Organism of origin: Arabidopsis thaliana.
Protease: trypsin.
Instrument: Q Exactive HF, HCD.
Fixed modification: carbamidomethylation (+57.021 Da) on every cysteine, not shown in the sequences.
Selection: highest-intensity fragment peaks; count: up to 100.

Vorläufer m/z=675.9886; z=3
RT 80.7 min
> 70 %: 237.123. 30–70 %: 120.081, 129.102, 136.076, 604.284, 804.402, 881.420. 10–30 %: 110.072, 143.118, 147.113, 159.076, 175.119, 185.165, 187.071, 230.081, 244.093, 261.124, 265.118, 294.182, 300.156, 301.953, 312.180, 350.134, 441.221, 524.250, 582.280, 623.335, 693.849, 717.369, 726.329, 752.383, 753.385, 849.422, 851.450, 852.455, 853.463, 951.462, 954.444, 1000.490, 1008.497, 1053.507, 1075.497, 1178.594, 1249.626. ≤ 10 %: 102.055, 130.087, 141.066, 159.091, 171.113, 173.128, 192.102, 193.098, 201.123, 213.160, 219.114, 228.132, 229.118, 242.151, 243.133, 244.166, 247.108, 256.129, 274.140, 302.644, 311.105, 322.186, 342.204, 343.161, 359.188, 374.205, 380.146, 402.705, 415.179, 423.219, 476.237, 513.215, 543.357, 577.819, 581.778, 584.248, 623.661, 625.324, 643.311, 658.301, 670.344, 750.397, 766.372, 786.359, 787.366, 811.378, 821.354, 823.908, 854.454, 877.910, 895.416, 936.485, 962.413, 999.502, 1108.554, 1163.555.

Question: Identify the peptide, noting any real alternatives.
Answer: TYDM(ox)IHAGGLFSLYEHR
Certainty: confident, 99%

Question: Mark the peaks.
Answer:
* 175.119 = y1
* 312.180 = y2
* 441.221 = y3
* 604.284 = y4
* 302.644 = y4++
* 717.369 = y5
* 359.188 = y5++
* 804.402 = y6
* 402.705 = y6++
* 951.462 = y7
* 476.237 = y7++
* 1178.594 = y10
* 1249.626 = y11
* 625.324 = y11++
* 693.849 = y12++
* 750.397 = y13++
* 823.908 = y14++
* 881.420 = y15++
* 265.118 = b2
* 380.146 = b3
* 962.413 = b9
* 1075.497 = b10
* 787.366 = y6-NH3
* 849.422 = y15-CH4SO++
* 954.444 = y16-NH3++
* 247.108 = b2-H2O
* 237.123 = a2
* 143.118 = int GL-CO
* 171.113 = int GL
* 173.128 = int SL-CO
* 201.123 = int SL
* 228.132 = int GGL
* 322.186 = int IHA
* 513.215 = int DM(ox)IH
* 102.055 = imm E
* 110.072 = imm H
* 120.081 = imm F
* 136.076 = imm Y

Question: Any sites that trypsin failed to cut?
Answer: The peptide contains none.

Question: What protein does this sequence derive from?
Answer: Probable methyltransferase PMT17 (At4g10440, Q9SZX8), residues 534 to 550; it is shared, with other genes numbering 2.

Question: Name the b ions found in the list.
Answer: b2, b3, b9 and b10.

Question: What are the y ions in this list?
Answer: y1, y2, y3, y4, y5, y6, y7, y10, y11, y12, y13, y14 and y15.